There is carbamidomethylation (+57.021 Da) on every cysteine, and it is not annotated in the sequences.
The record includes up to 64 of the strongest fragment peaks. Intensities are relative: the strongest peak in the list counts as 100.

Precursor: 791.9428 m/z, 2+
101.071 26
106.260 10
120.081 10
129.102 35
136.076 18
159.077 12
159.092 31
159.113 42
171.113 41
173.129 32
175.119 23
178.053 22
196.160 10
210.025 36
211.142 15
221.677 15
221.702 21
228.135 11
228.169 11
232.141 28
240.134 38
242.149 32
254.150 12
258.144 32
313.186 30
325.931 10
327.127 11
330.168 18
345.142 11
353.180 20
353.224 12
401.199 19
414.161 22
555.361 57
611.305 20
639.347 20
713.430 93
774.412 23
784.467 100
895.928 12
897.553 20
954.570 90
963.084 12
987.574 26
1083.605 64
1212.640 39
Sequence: VASLEEGLAGTPLLGR (near certain)
Molecular formula: C69H119N19O23
Explained intensity: 53%
Order not shown by the fragments: V1-A2, L4-E5, G10-T11, P12-L14
What each peak is: {"internal AS": 159.077, "b2": 171.113, "y1": 175.119, "internal PL": 211.142, "y2": 232.141, "b3-H2O": 240.134, "internal GLA": 242.149, "b3": 258.144, "internal SLE": 330.168, "y5": 555.361, "b6-H2O": 611.305, "y7": 713.430, "y8": 784.467, "y9": 897.553, "y10": 954.570, "y11": 1083.605}

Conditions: Digest: trypsin. Instrument used: Orbitrap Fusion. Fragment m/z values are singly charged equivalents where a charge could be assigned, and as recorded otherwise.